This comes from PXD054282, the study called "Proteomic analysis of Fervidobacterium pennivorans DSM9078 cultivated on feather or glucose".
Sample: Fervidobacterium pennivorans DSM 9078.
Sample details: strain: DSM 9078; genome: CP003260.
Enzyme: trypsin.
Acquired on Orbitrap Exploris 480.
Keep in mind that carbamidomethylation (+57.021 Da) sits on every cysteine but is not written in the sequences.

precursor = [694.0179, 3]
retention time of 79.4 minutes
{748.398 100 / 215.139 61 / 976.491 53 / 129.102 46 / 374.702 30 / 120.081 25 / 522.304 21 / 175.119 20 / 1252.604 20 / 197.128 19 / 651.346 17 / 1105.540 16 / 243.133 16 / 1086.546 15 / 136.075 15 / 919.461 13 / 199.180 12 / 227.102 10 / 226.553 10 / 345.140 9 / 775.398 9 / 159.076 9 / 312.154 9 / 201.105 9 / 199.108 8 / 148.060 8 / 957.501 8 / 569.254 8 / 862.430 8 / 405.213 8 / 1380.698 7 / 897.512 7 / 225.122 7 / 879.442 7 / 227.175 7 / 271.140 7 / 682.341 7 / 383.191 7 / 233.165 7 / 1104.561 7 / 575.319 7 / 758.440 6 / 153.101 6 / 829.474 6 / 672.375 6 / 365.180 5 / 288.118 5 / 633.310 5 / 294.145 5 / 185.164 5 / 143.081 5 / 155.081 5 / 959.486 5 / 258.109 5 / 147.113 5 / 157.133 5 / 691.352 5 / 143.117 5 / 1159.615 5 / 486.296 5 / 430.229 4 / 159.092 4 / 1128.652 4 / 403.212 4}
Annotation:
175.119	y1 +R
522.304	y4 +AYL
651.346	y5 +E
748.398	y6 +P
374.702	y6 2+
879.442	y7 +M
976.491	y8 +P
1105.540	y9 +E
1252.604	y10 +F
1380.698	y11 +K
919.461	y16 2+
243.133	b2 +EL
1104.561	b10
225.122	b2-H2O
312.154	b3-H2O
383.191	b4-H2O
569.254	b6-H2O
682.341	b7-H2O
957.501	b9-H2O
1086.546	b10-H2O
215.139	a2
159.076	int. SA
199.108	int. EP-CO
227.102	int. EP
258.109	int. AEG
288.118	int. SAE
345.140	int. SAEG
405.213	int. KFE
120.081	imm F
136.075	imm Y
Top hit: ELSAEGIKFEPMPEAYLR, confident, 99%
Modifications: none; Species: Fervidobacterium pennivorans